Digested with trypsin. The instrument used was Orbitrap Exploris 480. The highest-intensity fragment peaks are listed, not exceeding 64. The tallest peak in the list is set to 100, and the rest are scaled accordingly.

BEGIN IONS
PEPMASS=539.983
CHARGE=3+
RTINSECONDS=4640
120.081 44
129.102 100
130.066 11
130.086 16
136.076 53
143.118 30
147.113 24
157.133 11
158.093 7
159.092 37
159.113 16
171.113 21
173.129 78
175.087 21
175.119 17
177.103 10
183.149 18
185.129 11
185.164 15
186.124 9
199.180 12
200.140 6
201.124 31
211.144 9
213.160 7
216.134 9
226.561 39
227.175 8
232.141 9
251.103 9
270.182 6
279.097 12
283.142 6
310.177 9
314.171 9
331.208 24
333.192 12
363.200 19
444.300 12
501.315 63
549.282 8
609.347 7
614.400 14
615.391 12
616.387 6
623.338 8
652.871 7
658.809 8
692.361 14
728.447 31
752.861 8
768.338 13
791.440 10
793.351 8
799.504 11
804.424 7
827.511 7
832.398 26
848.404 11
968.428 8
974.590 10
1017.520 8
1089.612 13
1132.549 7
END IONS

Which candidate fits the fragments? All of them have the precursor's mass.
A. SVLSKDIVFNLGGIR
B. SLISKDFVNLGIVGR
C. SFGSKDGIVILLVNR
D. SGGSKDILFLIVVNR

SLISKDFVNLGIVGR, labeled B.

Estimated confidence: near certain
Identified fragments:
120.081 → F immonium
158.093 → y(1)-NH3
173.129 → a(2)
175.119 → y(1)
201.124 → b(2)
232.141 → y(2)
270.182 → int. GIV
314.171 → b(6)-NH3²⁺
331.208 → y(3)
444.300 → y(4)
501.315 → y(5)
609.347 → y(11)²⁺
614.400 → y(6)
652.871 → y(12)²⁺
728.447 → y(7)
791.440 → b(7)
827.511 → y(8)
974.590 → y(9)
1089.612 → y(10)